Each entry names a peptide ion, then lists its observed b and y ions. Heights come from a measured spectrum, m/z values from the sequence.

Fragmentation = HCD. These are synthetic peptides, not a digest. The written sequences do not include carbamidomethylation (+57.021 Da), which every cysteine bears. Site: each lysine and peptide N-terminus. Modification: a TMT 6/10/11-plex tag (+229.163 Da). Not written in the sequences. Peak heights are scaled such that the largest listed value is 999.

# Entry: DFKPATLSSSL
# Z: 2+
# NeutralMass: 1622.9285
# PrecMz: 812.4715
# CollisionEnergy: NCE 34
|m/z|int|label|
|:-:|:-:|:-:|
|559.834|999|b(6)++|
|659.892|619|b(8)++|
|616.376|609|b(7)++|
|509.310|579|b(5)++|
|345.197|569|b(1)+|
|703.408|280|b(9)++|
|219.134|230|y(2)+|
|849.523|180|b(3)+|
|746.924|170|b(10)++|
|492.266|160|b(2)+|
|132.102|80|y(1)+|
|775.420|60|y(8)+|
|1118.661|50|b(6)+|
|1279.746|50|y(10)+|
|306.166|40|y(3)+|
|1017.613|40|b(5)+|
|1132.677|30|y(9)+|
|393.198|20|y(4)+|
|1231.745|20|b(7)+|
|1318.777|20|b(8)+|
END

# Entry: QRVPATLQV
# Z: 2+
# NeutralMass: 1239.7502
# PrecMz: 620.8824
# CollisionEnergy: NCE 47
|m/z|int|label|
|:-:|:-:|:-:|
|514.330|999|b(2)+|
|441.772|806|b(6)++|
|358.229|709|b(1)+|
|498.314|644|b(7)++|
|391.248|612|b(5)++|
|882.536|483|b(6)+|
|355.729|451|b(4)++|
|118.086|387|y(1)+|
|442.272|322|y(8)++|
|781.488|290|b(5)+|
|246.145|226|y(2)+|
|613.398|193|b(3)+|
|883.536|193|y(8)+|
|628.366|129|y(6)+|
|710.451|129|b(4)+|
|562.343|97|b(8)++|
|995.620|64|b(7)+|
END

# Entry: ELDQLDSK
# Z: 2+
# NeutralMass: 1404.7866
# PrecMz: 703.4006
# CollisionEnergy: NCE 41
|m/z|int|label|
|:-:|:-:|:-:|
|587.324|999|b(3)+|
|463.308|959|y(2)+|
|359.213|669|b(1)+|
|943.493|430|b(6)+|
|715.382|380|b(4)+|
|819.477|270|y(5)+|
|578.335|240|y(3)+|
|472.297|210|b(2)+|
|376.276|190|y(1)+|
|691.419|160|y(4)+|
|828.466|140|b(5)+|
|934.504|140|y(6)+|
|1047.588|130|y(7)+|
|1030.525|60|b(7)+|
END

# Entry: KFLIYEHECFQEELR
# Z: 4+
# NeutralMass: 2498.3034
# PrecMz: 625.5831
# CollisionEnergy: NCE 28
|m/z|int|label|
|:-:|:-:|:-:|
|626.889|999|b(6)++|
|506.962|666|b(8)+++|
|288.203|555|y(2)+|
|463.948|555|b(7)+++|
|560.306|444|b(9)+++|
|695.418|333|b(7)++|
|738.043|333|b(13)+++|
|546.288|222|y(4)+|
|652.015|222|b(11)+++|
|674.347|222|y(5)+|
|695.029|222|b(12)+++|
|821.415|222|y(6)+|
|981.446|222|y(7)+|
|175.119|111|y(1)+|
|480.836|111|b(4)++|
|562.368|111|b(5)++|
|609.329|111|b(10)+++|
|624.277|111|y(9)++|
|1110.488|111|y(8)+|
END

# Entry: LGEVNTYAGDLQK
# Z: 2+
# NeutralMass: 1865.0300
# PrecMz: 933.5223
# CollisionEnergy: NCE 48
|m/z|int|label|
|:-:|:-:|:-:|
|529.318|999|b(3)+|
|343.254|440|b(1)+|
|400.276|440|b(2)+|
|376.276|380|y(1)+|
|742.430|310|b(5)+|
|628.387|210|b(4)+|
|617.418|180|y(3)+|
|504.334|140|y(2)+|
|843.477|100|b(6)+|
|789.467|50|y(5)+|
|1249.626|40|b(10)+|
|860.504|30|y(6)+|
|1006.541|30|b(7)+|
|732.445|20|y(4)+|
|1077.578|10|b(8)+|
END

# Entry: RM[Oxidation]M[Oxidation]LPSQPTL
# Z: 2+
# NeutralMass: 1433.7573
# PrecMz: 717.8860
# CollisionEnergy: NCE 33
|m/z|int|label|
|:-:|:-:|:-:|
|330.202|999|y(3)+|
|553.288|470|b(7)++|
|652.339|240|b(9)++|
|233.150|220|y(2)+|
|1105.570|190|b(7)+|
|642.346|140|y(6)+|
|601.815|70|b(8)++|
|793.426|70|b(4)+|
|386.271|40|b(1)+|
|458.261|40|y(4)+|
|445.743|20|b(5)++|
|680.342|20|b(3)+|
|755.430|20|y(7)+|
|132.102|10|y(1)+|
|533.307|10|b(2)+|
END

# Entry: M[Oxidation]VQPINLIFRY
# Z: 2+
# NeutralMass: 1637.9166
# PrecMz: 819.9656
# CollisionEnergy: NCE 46
|m/z|int|label|
|:-:|:-:|:-:|
|604.333|999|b(3)+|
|1035.599|919|y(8)+|
|377.206|689|b(1)+|
|1262.726|420|y(10)+|
|476.274|400|b(2)+|
|338.182|350|y(2)+|
|485.251|350|y(3)+|
|598.335|280|y(4)+|
|1163.657|280|y(9)+|
|711.419|260|y(5)+|
|825.462|240|y(6)+|
|928.512|180|b(6)+|
|814.469|110|b(5)+|
|938.546|110|y(7)+|
|182.081|50|y(1)+|
|1154.681|50|b(8)+|
END

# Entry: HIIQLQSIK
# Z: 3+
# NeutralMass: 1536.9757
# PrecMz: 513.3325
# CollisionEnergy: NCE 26
|m/z|int|label|
|:-:|:-:|:-:|
|361.232|999|b(4)++|
|576.392|809|y(3)+|
|376.276|480|y(1)+|
|593.397|400|b(3)+|
|704.450|350|y(4)+|
|721.456|350|b(4)+|
|489.360|270|y(2)+|
|480.313|230|b(2)+|
|417.774|220|b(5)++|
|834.540|180|b(5)+|
|481.803|150|b(6)++|
|817.534|150|y(5)+|
|367.229|110|b(1)+|
|525.319|80|b(7)++|
|297.202|70|b(3)++|
|352.729|50|y(4)++|
|473.300|50|y(6)++|
|409.271|40|y(5)++|
|240.660|20|b(2)++|
|245.184|20|y(2)++|
|945.593|20|y(6)+|
|962.598|20|b(6)+|
END

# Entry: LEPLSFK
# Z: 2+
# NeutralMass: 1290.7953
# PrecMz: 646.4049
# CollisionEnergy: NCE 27
|m/z|int|label|
|:-:|:-:|:-:|
|472.297|999|b(2)+|
|820.513|729|y(5)+|
|343.254|370|b(1)+|
|949.556|200|y(6)+|
|376.276|140|y(1)+|
|610.376|140|y(3)+|
|523.344|100|y(2)+|
|682.434|80|b(4)+|
|769.466|50|b(5)+|
|569.350|40|b(3)+|
|723.460|30|y(4)+|
|916.534|20|b(6)+|
END

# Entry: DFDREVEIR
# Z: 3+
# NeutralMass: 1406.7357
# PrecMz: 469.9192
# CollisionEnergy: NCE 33
|m/z|int|label|
|:-:|:-:|:-:|
|560.777|999|b(7)++|
|288.203|739|y(2)+|
|401.233|420|y(6)++|
|532.280|370|y(8)++|
|607.292|330|b(3)+|
|175.119|310|y(1)+|
|345.197|230|b(1)+|
|516.314|170|y(4)+|
|417.246|160|y(3)+|
|645.357|160|y(5)+|
|496.256|150|b(6)++|
|382.200|140|b(4)++|
|492.266|130|b(2)+|
|617.319|130|b(8)++|
|446.722|120|b(5)++|
|458.746|20|y(7)++|
|1120.547|10|b(7)+|
END

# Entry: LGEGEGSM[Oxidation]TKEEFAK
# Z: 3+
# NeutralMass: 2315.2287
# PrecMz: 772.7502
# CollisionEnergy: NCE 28
|m/z|int|label|
|:-:|:-:|:-:|
|605.366|999|y(6)++|
|772.404|837|b(6)+|
|376.276|762|y(1)+|
|343.254|724|b(1)+|
|723.424|624|y(4)+|
|529.318|612|b(3)+|
|594.381|599|y(3)+|
|447.313|500|y(2)+|
|715.382|500|b(5)+|
|852.466|412|y(5)+|
|655.890|375|y(7)++|
|859.436|262|b(7)+|
|400.276|225|b(2)+|
|1940.968|225|b(14)+|
|586.340|162|b(4)+|
|987.498|150|y(14)++|
|861.935|137|b(12)++|
|732.892|125|b(10)++|
|970.987|125|b(14)++|
|894.466|100|y(12)++|
|801.434|87|y(10)++|
|797.413|62|b(11)++|
|1209.724|50|y(6)+|
|1310.772|50|y(7)+|
|729.407|25|y(8)++|
END

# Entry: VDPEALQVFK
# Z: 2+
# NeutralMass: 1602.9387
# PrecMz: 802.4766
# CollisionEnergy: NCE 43
|m/z|int|label|
|:-:|:-:|:-:|
|444.266|999|b(2)+|
|523.344|280|y(2)+|
|329.239|230|b(1)+|
|376.276|220|y(1)+|
|741.398|180|b(5)+|
|670.361|160|b(4)+|
|622.413|130|y(3)+|
|982.541|110|b(7)+|
|750.471|100|y(4)+|
|854.482|100|b(6)+|
|1160.688|100|y(8)+|
|863.555|50|y(5)+|
|934.592|40|y(6)+|
|1081.609|30|b(8)+|
|541.318|20|b(3)+|
|638.361|20|y(9)++|
|1275.715|10|y(9)+|
END

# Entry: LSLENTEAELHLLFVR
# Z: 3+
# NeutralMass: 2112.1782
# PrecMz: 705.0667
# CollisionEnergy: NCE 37
|m/z|int|label|
|:-:|:-:|:-:|
|784.483|999|y(6)+|
|647.424|969|y(5)+|
|672.413|819|b(4)+|
|534.340|659|y(4)+|
|786.456|639|b(5)+|
|1097.647|460|y(9)+|
|1216.626|460|b(9)+|
|543.370|450|b(3)+|
|392.745|440|y(6)++|
|897.567|430|y(7)+|
|421.256|360|y(3)+|
|1026.609|350|y(8)+|
|1016.546|320|b(7)+|
|175.119|300|y(1)+|
|887.504|280|b(6)+|
|430.286|220|b(2)+|
|1087.583|210|b(8)+|
|1329.710|210|b(10)+|
|733.888|160|b(11)++|
|1226.689|160|y(10)+|
|343.254|140|b(1)+|
|549.327|100|y(9)++|
|449.287|90|y(7)++|
|790.430|90|b(12)++|
|274.187|80|y(2)+|
|1327.737|60|y(11)+|
|846.972|50|b(13)++|
|513.808|30|y(8)++|
|1441.780|30|y(12)+|
|613.848|20|y(10)++|
|664.372|20|y(11)++|
|920.506|20|b(14)++|
|1570.822|20|y(13)+|
|885.973|10|y(15)++|
END